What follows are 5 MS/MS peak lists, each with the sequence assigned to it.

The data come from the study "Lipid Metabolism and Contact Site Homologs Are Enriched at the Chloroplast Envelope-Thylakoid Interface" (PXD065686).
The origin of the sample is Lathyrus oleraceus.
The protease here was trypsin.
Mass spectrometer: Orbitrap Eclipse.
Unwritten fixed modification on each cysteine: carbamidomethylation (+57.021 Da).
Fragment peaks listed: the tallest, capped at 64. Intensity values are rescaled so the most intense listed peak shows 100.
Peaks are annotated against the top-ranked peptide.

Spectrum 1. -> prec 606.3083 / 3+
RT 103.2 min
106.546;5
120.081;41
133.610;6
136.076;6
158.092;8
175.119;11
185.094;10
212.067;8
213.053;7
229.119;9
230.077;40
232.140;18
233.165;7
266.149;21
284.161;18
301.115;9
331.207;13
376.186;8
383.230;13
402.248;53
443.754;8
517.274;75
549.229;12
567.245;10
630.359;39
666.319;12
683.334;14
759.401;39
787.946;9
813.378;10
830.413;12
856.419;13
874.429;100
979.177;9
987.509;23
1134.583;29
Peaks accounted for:
Imm-F: 120.08
y1-NH3+: 158.09
y1+: 175.12
int(PS): 185.09
b2-H2O+: 212.07
b2-NH3+: 213.05
int(ID): 229.12
b2+: 230.08
y2+: 232.14
int(PSV-H2O): 266.15
int(PSV): 284.16
b3+: 301.12
y3+: 331.21
int(FID): 376.19
int(PSVV): 383.23
y4+: 402.25
y5+: 517.27
b6-NH3+: 567.25
y6+: 630.36
b7-NH3+: 666.32
b7+: 683.33
y7+: 759.40
b8-NH3+: 813.38
b8+: 830.41
y8-H2O+: 856.42
y8+: 874.43
y9+: 987.51
y10+: 1134.58
What it could be:
- DNAPSVVFIDELDAVGR (confident, 99%)
Cleavages seen: 12 of 16; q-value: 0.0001; Measured neutral mass: 1815.903 Da; Residues the ladder does not order: D1-N2, P4-V7

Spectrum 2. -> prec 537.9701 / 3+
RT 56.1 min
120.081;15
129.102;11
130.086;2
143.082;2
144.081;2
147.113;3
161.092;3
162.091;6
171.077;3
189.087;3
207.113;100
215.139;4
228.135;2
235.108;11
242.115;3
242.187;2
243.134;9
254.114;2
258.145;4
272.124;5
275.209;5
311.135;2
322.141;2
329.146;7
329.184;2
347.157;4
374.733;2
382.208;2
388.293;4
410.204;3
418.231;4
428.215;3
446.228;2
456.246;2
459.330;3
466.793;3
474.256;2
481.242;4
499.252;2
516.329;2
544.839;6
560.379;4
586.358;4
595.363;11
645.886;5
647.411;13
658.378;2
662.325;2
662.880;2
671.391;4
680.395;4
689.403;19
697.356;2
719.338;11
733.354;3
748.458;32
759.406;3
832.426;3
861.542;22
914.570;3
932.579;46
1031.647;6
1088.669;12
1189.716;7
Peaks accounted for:
Imm-F: 120.08
y1-H2O+: 129.10
y1-NH3+: 130.09
y1+: 147.11
int(ST-CO): 161.09
int(ST-H2O): 171.08
int(ST): 189.09
a2+: 207.11
int(LT): 215.14
int(GVA): 228.14
b2+: 235.11
int(LK): 242.19
int(TGV): 258.15
y2+: 275.21
b3+: 322.14
int(TGVA): 329.18
int(STTG): 347.16
y7++: 374.73
y3+: 388.29
y4+: 459.33
y9++: 466.79
y10++: 516.33
y11++: 544.84
y5+: 560.38
y12-H2O++: 586.36
y12++: 595.36
y13++: 645.89
y6+: 647.41
y14-H2O++: 680.40
y14++: 689.40
b8-H2O+: 733.35
y7+: 748.46
y8+: 861.54
y9-H2O+: 914.57
y9+: 932.58
y10+: 1031.65
y11+: 1088.67
y12+: 1189.72
What it could be:
- SFSTTGVALTSTALKK (confident, 99%)
Cleavages seen: 14 of 15; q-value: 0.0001; Measured neutral mass: 1610.888 Da; Residues the ladder does not order: S1-F2

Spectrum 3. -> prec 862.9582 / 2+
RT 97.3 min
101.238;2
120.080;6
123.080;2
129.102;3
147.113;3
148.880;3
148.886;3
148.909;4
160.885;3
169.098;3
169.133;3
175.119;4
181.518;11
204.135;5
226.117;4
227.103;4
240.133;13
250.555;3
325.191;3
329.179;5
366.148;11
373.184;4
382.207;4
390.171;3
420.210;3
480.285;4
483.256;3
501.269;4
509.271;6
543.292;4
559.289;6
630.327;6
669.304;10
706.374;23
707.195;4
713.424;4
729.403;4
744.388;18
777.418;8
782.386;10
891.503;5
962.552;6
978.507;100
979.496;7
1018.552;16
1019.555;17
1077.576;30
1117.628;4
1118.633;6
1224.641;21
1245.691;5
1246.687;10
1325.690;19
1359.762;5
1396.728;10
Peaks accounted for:
Imm-F: 120.08
y1-H2O+: 129.10
y1+: 147.11
b3-H2O+: 240.13
b4+: 329.18
b5-H2O+: 382.21
b6-H2O+: 483.26
b6+: 501.27
y5+: 509.27
b7-H2O+: 630.33
y6+: 669.30
y7+: 782.39
y9+: 978.51
y10+: 1077.58
y11+: 1224.64
y12+: 1325.69
y13+: 1396.73
What it could be:
- GSIAATFVPVLCGSAFK (confident, 99%)
Cleavages seen: 9 of 16; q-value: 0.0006; Measured neutral mass: 1723.902 Da; Residues the ladder does not order: G1-A4, P9-V10, G13-F16
Likely also present: FAM[+15.9949]LGAVGAIAPEYLGK [z=2] - y2+ 204.14, b3+ 366.15, y4+ 480.29, y6+ 706.37, y7+ 777.42, y10+ 1018.55, y11+ 1117.63

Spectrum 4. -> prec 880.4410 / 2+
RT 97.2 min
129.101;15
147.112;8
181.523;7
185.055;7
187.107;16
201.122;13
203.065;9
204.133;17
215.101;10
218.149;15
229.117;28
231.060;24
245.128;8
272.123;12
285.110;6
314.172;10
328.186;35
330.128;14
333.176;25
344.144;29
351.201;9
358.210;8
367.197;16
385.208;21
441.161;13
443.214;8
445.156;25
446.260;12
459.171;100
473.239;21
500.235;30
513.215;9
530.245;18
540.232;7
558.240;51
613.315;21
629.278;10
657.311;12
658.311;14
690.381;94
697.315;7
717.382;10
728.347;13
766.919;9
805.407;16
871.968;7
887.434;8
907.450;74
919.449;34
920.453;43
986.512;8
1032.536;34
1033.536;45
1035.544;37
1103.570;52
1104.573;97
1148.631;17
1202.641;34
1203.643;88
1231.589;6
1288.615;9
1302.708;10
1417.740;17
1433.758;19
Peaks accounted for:
y1-H2O+: 129.10
y1+: 147.11
y2-NH3+: 201.12
a2+: 203.07
y2+: 218.15
b2+: 231.06
int(DVV): 314.17
int(IDV): 328.19
y3+: 333.18
b3+: 344.14
int(PFI): 358.21
int(DVVA): 385.21
b4-H2O+: 441.16
int(DIDV): 443.21
y4+: 446.26
b4+: 459.17
int(DPFI): 473.24
a5+: 530.25
b5-H2O+: 540.23
b5+: 558.24
b6+: 657.31
y6+: 690.38
b7+: 728.35
y7+: 805.41
y8+: 919.45
y9+: 1032.54
y10+: 1103.57
y11+: 1202.64
What it could be:
- DDIDVVAINDPFIDAK (confident, 99%)
Cleavages seen: 13 of 15; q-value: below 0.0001; Measured neutral mass: 1758.867 Da; Residues the ladder does not order: P11-F12

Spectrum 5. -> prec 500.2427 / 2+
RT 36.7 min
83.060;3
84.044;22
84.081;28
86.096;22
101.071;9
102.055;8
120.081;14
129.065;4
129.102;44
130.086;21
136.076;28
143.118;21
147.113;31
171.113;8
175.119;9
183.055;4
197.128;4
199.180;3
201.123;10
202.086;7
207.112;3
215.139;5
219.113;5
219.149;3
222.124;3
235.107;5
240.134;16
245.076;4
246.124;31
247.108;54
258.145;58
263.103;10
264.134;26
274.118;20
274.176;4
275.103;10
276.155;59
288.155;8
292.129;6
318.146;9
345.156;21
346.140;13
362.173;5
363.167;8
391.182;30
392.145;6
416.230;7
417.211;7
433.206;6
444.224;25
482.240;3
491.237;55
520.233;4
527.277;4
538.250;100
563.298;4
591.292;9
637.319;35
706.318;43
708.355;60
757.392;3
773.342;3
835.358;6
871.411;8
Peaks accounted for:
Imm-E-H2O: 84.04
Imm-K-NH3: 84.08
a1+: 101.07
Imm-E: 102.06
Imm-F: 120.08
y1-H2O+: 129.10
y1-NH3+: 130.09
Imm-Y: 136.08
int(AV-CO): 143.12
y1+: 147.11
int(AV): 171.11
int(YA-CO): 207.11
int(YA): 235.11
int(DE): 245.08
y2-H2O+: 258.15
int(FD): 263.10
a2+: 264.13
b2-H2O+: 274.12
b2-NH3+: 275.10
y2+: 276.16
b2+: 292.13
b3-H2O+: 345.16
b3-NH3+: 346.14
int(VFD): 362.17
b3+: 363.17
y3+: 391.18
int(FDE): 392.15
int(AVFD): 433.21
b4-H2O+: 444.22
precursor-H2O++: 491.24
y4+: 538.25
b5-H2O+: 591.29
y5+: 637.32
b6-H2O+: 706.32
y6+: 708.36
b7-H2O+: 835.36
y7+: 871.41
What it could be:
- QYAVFDEK (confident, 99%)
Cleavages seen: 7 of 7; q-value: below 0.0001; Measured neutral mass: 998.471 Da; Residues the ladder does not order: none